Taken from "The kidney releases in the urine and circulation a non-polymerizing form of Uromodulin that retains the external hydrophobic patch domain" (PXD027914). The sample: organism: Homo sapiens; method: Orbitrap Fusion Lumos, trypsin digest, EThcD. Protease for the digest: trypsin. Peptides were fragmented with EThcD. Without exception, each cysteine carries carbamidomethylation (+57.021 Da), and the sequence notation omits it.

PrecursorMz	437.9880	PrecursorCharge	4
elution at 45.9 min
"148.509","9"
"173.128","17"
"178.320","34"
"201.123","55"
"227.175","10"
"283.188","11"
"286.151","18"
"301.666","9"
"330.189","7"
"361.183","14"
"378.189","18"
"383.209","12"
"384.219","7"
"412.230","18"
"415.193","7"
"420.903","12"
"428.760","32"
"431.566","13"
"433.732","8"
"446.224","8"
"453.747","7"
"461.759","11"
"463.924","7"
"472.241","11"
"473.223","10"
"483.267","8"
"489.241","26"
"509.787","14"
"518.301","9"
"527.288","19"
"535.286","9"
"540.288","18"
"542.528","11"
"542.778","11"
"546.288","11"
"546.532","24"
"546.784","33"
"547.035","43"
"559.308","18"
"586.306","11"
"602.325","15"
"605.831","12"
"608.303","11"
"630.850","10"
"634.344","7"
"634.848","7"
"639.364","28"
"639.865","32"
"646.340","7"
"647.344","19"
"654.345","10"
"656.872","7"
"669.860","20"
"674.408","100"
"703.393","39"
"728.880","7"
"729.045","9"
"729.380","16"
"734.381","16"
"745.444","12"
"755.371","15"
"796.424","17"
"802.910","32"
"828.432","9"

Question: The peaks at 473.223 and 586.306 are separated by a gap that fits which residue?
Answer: The distance between the peaks is 113.083, which fits the residue mass of leucine or isoleucine (L/I), 113.084.

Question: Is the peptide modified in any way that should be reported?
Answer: The answer is no.

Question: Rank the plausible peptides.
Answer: KHEAGVPVSLELQEGR
Confidence: 99%

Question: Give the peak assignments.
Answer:
y3 +EGR: 361.183
y4 +Q: 489.241
y5 +L: 602.325
y5^2: 301.666
z4: 473.223
z5 +L: 586.306
z7 +LE: 828.432
z11^2: 605.831
z12^2 +G: 634.344
z13^2 +A: 669.860
z14^2 +E: 734.381
z15^2 +H: 802.910
b10^2: 509.787
b11^3 +E: 383.209
b12^2 +L: 630.850
b12^3: 420.903
c2 +KH: 283.188
c3 +E: 412.230
c4 +A: 483.267
c5 +G: 540.288
c9^2: 461.759
c10^2 +L: 518.301
c13^2 +ELQ: 703.393
c15^2 +EG: 796.424
precursor-NH3^4: 433.732
z12^2 iso1: 634.848
Likely co-fragmented peptide: KDTTIFFQADK, charge 3, m/z 438.56; its peaks: b4 446.224, b5 559.308, y5 608.303, y6 755.371